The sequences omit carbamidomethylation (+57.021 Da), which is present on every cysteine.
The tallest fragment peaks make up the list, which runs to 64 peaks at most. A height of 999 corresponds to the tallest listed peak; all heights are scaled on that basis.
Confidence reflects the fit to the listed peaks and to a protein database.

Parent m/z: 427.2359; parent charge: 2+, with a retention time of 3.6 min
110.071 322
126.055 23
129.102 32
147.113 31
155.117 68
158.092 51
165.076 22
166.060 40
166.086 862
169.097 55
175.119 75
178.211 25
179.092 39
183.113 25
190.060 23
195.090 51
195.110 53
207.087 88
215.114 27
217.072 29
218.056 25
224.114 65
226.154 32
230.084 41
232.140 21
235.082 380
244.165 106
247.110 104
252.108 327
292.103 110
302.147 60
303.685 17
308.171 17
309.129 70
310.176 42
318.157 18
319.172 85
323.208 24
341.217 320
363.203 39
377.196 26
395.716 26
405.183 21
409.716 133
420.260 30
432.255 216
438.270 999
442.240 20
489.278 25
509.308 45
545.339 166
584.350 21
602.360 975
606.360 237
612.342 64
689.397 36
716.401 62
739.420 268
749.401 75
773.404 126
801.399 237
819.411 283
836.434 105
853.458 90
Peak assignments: 175.119 y1 +R | 232.140 y2 +G | 319.172 y3 +S | 432.255 y4 +L | 545.339 y5 +I | 602.360 y6 +G | 739.420 y7 +H | 252.108 b2 +NH | 309.129 b3 +G | 158.092 y1-NH3 | 215.114 y2-NH3 | 302.147 y3-NH3 | 584.350 y6-H2O | 235.082 b2-NH3 | 292.103 b3-NH3 | 405.183 b4-NH3 | 224.114 a2 | 853.458 precursor | 308.171 internal HGI | 110.071 immonium H
Rank 1: NHGILSGR (0.99)
Modified residues: none | Theoretical neutral mass: 852.4566 Da | Backbone bonds with an ion: 7 of 7 | Neutral mass: 852.457 Da

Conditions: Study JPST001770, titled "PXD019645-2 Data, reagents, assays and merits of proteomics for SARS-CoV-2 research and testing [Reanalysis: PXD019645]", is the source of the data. Proteins were cut into peptides with trypsin. Acquisition instrument: Orbitrap Fusion Lumos.